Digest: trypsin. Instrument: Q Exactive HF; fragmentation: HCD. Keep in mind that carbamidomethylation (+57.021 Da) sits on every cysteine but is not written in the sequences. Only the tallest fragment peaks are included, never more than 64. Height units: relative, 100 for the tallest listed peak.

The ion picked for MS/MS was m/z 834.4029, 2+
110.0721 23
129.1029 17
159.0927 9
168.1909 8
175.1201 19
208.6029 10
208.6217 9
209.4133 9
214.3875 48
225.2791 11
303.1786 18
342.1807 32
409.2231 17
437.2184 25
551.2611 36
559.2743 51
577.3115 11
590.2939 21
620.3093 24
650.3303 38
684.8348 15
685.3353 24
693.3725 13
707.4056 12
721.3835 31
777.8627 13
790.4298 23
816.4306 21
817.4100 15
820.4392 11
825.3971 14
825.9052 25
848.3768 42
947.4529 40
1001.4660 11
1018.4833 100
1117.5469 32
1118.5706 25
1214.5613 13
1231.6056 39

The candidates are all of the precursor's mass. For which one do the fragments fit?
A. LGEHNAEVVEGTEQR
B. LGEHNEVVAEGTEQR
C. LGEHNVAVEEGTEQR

C, sequence LGEHNVAVEEGTEQR. Matched b and y ions: 10 for A, 10 for B and 15 for C.

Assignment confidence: 99%
Peak labels: imm(H) 110.0721, y1 175.1201, y2 303.1786, a4 409.2231, b4 437.2184, b5 551.2611, y10++ 559.2743, y5 590.2939, b6 650.3303, y12++ 684.8348, y12++ iso1 685.3353, y14++ 777.8627, b8 820.4392, precursor-H2O++ 825.3971, precursor-NH3++ 825.9052, y7 848.3768, y8 947.4529, y9-NH3 1001.4660, y9 1018.4833, y10 1117.5469, y11-NH3 1214.5613, y11 1231.6056